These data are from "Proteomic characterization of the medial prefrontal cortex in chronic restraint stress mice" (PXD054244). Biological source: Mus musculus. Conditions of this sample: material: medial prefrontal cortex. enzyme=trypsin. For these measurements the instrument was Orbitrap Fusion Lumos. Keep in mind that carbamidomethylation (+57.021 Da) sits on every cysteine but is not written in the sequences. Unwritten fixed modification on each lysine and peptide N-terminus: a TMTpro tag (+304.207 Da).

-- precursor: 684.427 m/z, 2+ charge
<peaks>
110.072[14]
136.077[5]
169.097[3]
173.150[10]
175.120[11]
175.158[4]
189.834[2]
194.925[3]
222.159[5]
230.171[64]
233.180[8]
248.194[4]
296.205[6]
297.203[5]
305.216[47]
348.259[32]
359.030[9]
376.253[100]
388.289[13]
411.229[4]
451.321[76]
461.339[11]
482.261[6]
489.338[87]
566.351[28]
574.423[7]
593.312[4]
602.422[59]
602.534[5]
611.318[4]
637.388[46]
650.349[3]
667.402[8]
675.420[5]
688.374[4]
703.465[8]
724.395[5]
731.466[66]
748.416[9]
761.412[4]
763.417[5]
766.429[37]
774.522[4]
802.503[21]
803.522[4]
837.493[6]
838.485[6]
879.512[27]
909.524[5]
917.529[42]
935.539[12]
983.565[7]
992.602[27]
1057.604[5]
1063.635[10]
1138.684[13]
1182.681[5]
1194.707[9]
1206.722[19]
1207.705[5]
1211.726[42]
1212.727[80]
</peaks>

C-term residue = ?
Lysine, K.

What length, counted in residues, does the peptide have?
It contains 7 residues.

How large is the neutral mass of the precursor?
(m/z − 1.00728) × 2 = 1366.839 Da.

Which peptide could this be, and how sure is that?
ALLEADK
Confidence: high, 99%
Alternative assignments: none close

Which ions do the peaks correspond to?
[(451.321, "y1"), (566.351, "y2"), (637.388, "y3"), (766.429, "y4"), (879.512, "y5"), (992.602, "y6"), (376.253, "b1"), (489.338, "b2"), (602.422, "b3"), (731.466, "b4"), (802.503, "b5"), (917.529, "b6"), (748.416, "y4-H2O"), (348.259, "a1"), (461.339, "a2"), (574.423, "a3"), (703.465, "a4"), (675.420, "precursor-H2O++"), (305.216, "cleaved tag")]

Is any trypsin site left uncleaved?
The peptide contains none.